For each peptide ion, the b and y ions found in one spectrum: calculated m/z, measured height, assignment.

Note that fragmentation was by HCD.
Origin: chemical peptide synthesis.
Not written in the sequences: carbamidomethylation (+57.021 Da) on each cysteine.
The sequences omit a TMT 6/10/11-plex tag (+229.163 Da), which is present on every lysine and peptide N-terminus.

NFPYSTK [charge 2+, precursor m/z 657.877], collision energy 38
pic 344.213 intensité 999 = b1;
pic 376.276 intensité 260 = y1;
pic 412.739 intensité 30 = y5^2;
pic 477.323 intensité 170 = y2;
pic 486.274 intensité 10 = y6^2;
pic 491.282 intensité 519 = b2;
pic 564.355 intensité 260 = y3;
pic 588.334 intensité 40 = b3;
pic 727.419 intensité 110 = y4;
pic 751.398 intensité 60 = b4;
pic 824.472 intensité 529 = y5;
pic 838.430 intensité 50 = b5;
pic 939.477 intensité 20 = b6;
pic 971.540 intensité 110 = y6

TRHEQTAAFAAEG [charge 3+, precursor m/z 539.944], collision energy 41
pic 205.082 intensité 10 = y2;
pic 276.119 intensité 10 = y3;
pic 312.693 intensité 10 = b3^2;
pic 377.214 intensité 30 = b4^2;
pic 441.243 intensité 40 = b5^2;
pic 487.319 intensité 10 = b2;
pic 491.767 intensité 140 = b6^2;
pic 527.286 intensité 450 = b7^2;
pic 562.804 intensité 999 = b8^2;
pic 636.338 intensité 500 = b9^2;
pic 671.857 intensité 200 = b10^2;
pic 707.375 intensité 20 = b11^2;
pic 1053.564 intensité 10 = b7;
pic 1124.601 intensité 30 = b8

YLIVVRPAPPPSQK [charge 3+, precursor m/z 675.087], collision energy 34
pic 344.713 intensité 100 = y4^2;
pic 376.276 intensité 290 = y1;
pic 393.234 intensité 999 = b1;
pic 441.766 intensité 949 = y6^2;
pic 487.323 intensité 929 = b6^2;
pic 504.334 intensité 90 = y2;
pic 506.318 intensité 420 = b2;
pic 525.811 intensité 40 = y8^2;
pic 535.850 intensité 60 = b7^2;
pic 571.368 intensité 380 = b8^2;
pic 591.366 intensité 90 = y3;
pic 603.861 intensité 30 = y9^2;
pic 619.402 intensité 440 = b3;
pic 619.895 intensité 130 = b9^2;
pic 653.396 intensité 240 = y10^2;
pic 668.421 intensité 140 = b10^2;
pic 688.419 intensité 420 = y4;
pic 702.930 intensité 320 = y11^2;
pic 716.948 intensité 20 = b11^2;
pic 718.470 intensité 440 = b4;
pic 759.472 intensité 350 = y12^2;
pic 760.464 intensité 120 = b12^2;
pic 785.472 intensité 440 = y5;
pic 816.014 intensité 440 = y13^2;
pic 817.539 intensité 190 = b5;
pic 824.493 intensité 70 = b13^2;
pic 882.525 intensité 629 = y6;
pic 953.562 intensité 20 = y7;
pic 973.640 intensité 50 = b6;
pic 1050.615 intensité 190 = y8;
pic 1141.729 intensité 50 = b8